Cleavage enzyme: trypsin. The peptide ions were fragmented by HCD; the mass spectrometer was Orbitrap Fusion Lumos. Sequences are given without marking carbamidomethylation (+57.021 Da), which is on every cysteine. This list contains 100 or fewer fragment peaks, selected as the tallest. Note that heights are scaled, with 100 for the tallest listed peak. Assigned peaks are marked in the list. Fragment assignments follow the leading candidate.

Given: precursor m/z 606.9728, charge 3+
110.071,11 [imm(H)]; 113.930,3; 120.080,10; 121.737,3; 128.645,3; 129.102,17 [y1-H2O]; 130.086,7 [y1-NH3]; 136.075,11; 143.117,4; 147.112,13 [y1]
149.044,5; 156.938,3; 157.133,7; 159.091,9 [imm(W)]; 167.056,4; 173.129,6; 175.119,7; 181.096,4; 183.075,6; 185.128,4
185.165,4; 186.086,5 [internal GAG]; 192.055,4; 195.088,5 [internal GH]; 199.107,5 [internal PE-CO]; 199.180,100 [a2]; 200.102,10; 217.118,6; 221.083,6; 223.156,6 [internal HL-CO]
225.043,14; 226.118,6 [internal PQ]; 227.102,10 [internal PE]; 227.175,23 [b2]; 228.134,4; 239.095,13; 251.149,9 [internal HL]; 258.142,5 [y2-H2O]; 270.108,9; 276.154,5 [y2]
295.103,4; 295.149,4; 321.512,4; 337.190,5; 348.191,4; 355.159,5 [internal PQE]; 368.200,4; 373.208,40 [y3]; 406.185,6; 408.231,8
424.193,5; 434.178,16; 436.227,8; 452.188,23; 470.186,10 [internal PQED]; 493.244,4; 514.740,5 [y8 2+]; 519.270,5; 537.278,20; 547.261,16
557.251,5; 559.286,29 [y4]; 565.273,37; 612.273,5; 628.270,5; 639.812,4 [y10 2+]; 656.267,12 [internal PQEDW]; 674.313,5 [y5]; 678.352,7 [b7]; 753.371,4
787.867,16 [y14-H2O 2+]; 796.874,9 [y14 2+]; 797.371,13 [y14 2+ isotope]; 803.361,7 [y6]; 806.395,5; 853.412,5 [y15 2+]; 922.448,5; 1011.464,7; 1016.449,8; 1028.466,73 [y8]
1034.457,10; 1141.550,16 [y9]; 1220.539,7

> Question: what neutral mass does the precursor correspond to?
(m/z − 1.00728) × 3 = 1817.897 Da.

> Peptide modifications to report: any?
Negative.

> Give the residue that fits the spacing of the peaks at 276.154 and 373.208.
Delta = 97.054; match: proline (P) (residue mass 97.053).

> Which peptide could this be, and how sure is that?
LIEGAGHLPQEDWPEK
How sure: high

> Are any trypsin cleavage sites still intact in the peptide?
None were missed.

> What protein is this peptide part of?
(thale cress) hypothetical protein (At1g52510, A0A178W824), residues 356 to 371 (shared; other genes: 2).

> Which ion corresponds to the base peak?
That peak, m/z 199.180, is a2: the first 2 residues (LI), charge 1+, minus CO.

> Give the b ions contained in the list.
b2 and b7.